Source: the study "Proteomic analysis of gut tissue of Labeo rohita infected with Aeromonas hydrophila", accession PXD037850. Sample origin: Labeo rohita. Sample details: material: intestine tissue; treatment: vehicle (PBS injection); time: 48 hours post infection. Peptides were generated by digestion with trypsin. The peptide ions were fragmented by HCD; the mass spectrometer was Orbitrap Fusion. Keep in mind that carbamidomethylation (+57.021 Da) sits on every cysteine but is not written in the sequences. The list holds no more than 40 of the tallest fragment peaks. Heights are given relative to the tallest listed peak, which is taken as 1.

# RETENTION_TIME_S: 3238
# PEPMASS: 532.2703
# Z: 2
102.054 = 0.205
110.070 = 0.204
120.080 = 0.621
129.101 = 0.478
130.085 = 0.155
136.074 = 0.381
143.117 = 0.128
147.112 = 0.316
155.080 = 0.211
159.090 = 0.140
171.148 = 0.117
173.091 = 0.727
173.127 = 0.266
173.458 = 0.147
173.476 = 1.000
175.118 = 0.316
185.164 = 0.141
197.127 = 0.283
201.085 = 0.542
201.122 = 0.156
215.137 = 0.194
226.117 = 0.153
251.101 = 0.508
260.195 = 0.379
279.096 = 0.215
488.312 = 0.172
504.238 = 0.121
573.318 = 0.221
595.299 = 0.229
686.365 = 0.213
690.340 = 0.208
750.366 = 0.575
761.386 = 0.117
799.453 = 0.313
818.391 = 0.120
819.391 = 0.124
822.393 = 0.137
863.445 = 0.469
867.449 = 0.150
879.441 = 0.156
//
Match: AEIDM[Oxidation]LDIK (confidence 0.99)
Modified residues: oxidation on M5
Elemental formula: C45H78N10O17S
Calculated mass: 1062.5267 Da
Precursor mass error: -0.6 ppm
Matched intensity: 39%
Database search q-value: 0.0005
Organism: Labeo rohita
Order not fixed by the main ion series: A1-E2, D4-D7
Identified fragments:
173.091: a2
750.366: y6
201.085: b2
129.101: y1-18
863.445: y7
260.195: y2
147.112: y1
799.453: y7-64
686.365: y6-64
102.054: imm(E)
130.085: y1-17